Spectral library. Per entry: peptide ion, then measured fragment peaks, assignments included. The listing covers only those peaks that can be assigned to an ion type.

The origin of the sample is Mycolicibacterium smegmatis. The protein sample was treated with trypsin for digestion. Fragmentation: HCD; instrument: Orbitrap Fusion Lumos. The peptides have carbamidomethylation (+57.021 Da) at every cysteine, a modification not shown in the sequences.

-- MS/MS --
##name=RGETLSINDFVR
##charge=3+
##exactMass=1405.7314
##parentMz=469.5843
m/z  Relative intensity  assignment
175.1179  17  y1
274.1862  12  y2
343.1703  8  b3
421.2541  33  y3
444.2176  39  b4
529.3074  15  a5
536.2800  21  y4
557.3008  33  b5
616.3375  16  a6
626.3227  62  b6-H2O
633.2961  13  y5-NH3
644.3328  74  b6
650.3223  100  y5
763.4072  9  y6
850.4402  14  y7
Chance of being right: 99%

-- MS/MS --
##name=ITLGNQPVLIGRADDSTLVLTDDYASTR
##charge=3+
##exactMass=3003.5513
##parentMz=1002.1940
m/z  Relative intensity  assignment
175.1180  7  y1
187.1432  11  a2
197.1273  9  b2-H2O
215.1377  13  b2
310.2130  13  b3-H2O
386.2028  9  internal TLGN
481.2730  9  b5-H2O
499.2835  10  b5
597.2961  28  y5
610.3124  14  b6-NH3
627.3391  14  b6
712.3224  27  y6
827.3482  14  y7
928.3978  32  y8
978.4653  28  y18++
1035.0067  12  y19++
1041.4800  50  y9
1091.5482  10  y20++
1140.5443  27  y10
1180.5969  17  y22-H2O++
1189.6066  100  y22++
1253.6331  18  y11
1310.6525  9  y24++
1339.1577  17  y25++
1441.7133  14  y13
1556.7345  10  y14
Chance of being right: 99%

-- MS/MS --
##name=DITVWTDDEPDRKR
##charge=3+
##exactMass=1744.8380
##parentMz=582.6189
m/z  Relative intensity  assignment
175.1182  26  y1
201.1224  80  a2
229.1175  18  b2
312.1545  26  b3-H2O
330.1648  9  b3
400.7197  14  y6++
458.2356  11  y7++
458.7370  12  y7++ 13C
566.2706  16  y9++
650.3024  18  y10-H2O++
659.3099  100  y10++
708.8464  14  y11++
759.3676  100  y12++
Chance of being right: 99%